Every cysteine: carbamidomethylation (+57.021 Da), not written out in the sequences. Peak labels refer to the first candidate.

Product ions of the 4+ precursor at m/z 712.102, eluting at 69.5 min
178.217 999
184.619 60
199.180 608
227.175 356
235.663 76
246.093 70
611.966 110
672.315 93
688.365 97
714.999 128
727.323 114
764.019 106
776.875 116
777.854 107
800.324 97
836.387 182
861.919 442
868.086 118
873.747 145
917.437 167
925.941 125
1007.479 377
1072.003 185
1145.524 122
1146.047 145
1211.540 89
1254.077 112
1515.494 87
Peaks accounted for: 727.323 [y12 2+] | 776.875 [y13 2+ +V] | 861.919 [y15 2+ +GL] | 925.941 [y16 2+ +Q] | 1007.479 [y17 2+ +Y] | 1072.003 [y18 2+ +E] | 714.999 [y18 3+] | 1145.524 [y19 2+ +F] | 764.019 [y19 3+] | 873.747 [y22 3+ +LDT] | 227.175 [b2 +LL] | 917.437 [y16-NH3 2+] | 199.180 [a2]
Best match: LLLDTFEYQGLVK(+114.04)HTGGCHCGAVR, probability 90%
Elemental formula: C123H193N37O37S2 | Calculated mass: 2844.3800 Da | Share of listed intensity explained: 55% | Cleavages seen: 8 of 23 | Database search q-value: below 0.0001

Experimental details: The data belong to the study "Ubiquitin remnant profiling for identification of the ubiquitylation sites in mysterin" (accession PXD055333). The sample material stems from Homo sapiens. Sample conditions: strain: HEK293T; material: cells; extract: K-ε-GG ubiquitin remnant peptide enrichment. Digest: trypsin. The mass spectrometer used was Orbitrap Fusion Lumos, with HCD as the fragmentation method.